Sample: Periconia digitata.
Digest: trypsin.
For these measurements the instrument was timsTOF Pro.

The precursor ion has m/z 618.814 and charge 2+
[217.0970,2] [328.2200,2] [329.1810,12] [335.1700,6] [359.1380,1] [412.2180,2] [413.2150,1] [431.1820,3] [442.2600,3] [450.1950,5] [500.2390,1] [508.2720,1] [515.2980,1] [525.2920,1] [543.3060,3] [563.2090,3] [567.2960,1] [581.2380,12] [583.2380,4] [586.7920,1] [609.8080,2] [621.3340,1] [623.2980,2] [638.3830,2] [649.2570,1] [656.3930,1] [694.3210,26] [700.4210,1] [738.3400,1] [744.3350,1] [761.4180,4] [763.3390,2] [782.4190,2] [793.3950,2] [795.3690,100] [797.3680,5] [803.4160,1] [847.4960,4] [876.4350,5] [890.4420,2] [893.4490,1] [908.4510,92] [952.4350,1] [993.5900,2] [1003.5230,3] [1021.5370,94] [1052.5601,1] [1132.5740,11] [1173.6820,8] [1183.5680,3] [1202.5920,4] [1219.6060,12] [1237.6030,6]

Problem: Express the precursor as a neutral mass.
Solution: First m/z − 1.00728, then × 2: 1235.613 Da.

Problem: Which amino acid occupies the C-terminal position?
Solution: K, that is, lysine.

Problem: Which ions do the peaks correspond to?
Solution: 795.37 (y7); 1021.54 (y9); 908.45 (y8); 694.32 (y6); 581.24 (y5); 329.18 (b3); 1132.57 (y10-NH3); 335.17 (y3); 450.20 (y4); 1003.52 (y9-H2O); 543.31 (b5); 442.26 (b4); 890.44 (y8-H2O); 609.81 (prec-H2O++); 638.38 (b6-H2O); 328.22 (internal LLT); 525.29 (b5-H2O); 656.39 (b6)

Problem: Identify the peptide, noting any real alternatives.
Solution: SQLLTLMDGMK
Confidence in the match: secure

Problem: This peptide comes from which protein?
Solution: Cell division control protein 48 (PDIGIT_LOCUS14113, A0A9W4XYZ5), residues 343 to 353.

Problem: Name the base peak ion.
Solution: The peak at m/z 795.3690 is the ion y7, which here means the last 7 residues (TLMDGMK), charge 1+.

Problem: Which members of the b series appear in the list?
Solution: b3, b4, b5 and b6.

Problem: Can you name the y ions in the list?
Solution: y3, y4, y5, y6, y7, y8 and y9.